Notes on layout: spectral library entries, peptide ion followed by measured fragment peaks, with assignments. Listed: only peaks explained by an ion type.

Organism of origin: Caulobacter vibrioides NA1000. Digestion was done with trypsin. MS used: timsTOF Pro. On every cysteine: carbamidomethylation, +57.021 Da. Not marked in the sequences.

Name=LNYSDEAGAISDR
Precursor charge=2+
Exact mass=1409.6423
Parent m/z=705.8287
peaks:
{1020.458, 100} "y10"
{618.319, 60} "y6"
{933.421, 49} "y9"
{1183.510, 48} "y11"
{689.352, 36} "y7"
{696.823, 32} "prec-H2O²⁺"
{391.197, 25} "b3"
{461.202, 21} "b4-NH3"
{915.414, 14} "y9-H2O"
{592.768, 14} "y11²⁺+i"
{592.264, 9} "y11²⁺"
{460.215, 9} "b4-H2O"
{363.204, 9} "a3"
{649.298, 9} "y12²⁺"
END
Confidence: 99%